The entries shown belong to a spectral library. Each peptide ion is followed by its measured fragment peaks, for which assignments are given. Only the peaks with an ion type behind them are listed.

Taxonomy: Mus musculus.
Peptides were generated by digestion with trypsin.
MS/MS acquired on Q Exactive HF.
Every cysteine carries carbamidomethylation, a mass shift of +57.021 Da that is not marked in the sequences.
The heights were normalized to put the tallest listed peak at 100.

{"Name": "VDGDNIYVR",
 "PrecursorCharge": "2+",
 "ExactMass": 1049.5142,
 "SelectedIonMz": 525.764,
 "peakList": [[136.076, 47, "immonium Y"], [158.092, 15, "y1-NH3"], [173.056, 17, "DG internal"], [175.119, 98, "y1"], [187.108, 45, "a2"], [215.103, 52, "b2"], [274.186, 14, "y2"], [437.251, 62, "y3"], [664.380, 70, "y5"], [761.393, 14, "y6-H2O"], [836.427, 92, "y7"], [951.453, 100, "y8"]]}
ID confidence: very strong

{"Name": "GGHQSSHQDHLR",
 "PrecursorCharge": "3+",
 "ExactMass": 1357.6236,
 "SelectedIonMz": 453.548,
 "peakList": [[110.072, 100, "immonium H"], [175.119, 22, "y1"], [252.109, 16, "b3"], [415.534, 22, "y10 3+"], [425.262, 44, "y3"], [490.239, 20, "y8 2+"], [540.290, 17, "y4"], [545.757, 13, "y9-NH3 2+"], [668.346, 23, "y5"]]}
ID confidence: very strong